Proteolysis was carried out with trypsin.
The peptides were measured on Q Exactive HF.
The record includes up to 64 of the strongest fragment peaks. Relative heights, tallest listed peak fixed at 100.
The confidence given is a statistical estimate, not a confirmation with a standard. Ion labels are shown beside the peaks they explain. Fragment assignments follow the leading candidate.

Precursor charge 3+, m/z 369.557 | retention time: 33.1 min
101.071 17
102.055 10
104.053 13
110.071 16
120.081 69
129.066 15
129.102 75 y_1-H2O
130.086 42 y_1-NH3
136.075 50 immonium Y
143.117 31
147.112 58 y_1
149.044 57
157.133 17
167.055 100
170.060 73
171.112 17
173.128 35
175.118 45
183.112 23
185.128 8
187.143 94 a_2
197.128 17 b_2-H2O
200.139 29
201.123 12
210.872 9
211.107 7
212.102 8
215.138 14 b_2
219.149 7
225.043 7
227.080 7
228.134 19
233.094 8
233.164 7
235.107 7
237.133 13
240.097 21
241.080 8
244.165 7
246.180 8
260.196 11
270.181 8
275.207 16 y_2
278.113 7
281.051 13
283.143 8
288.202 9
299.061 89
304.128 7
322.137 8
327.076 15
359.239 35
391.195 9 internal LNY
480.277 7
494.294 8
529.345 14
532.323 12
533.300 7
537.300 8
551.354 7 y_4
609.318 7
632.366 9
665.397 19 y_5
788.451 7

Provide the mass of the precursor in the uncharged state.
A neutral mass of 1105.649 Da follows from (m/z − 1.00728) × 3.

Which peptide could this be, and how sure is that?
  TLNLNYIKK (prob. 0.99)

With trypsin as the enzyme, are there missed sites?
The peptide has 1, after K8.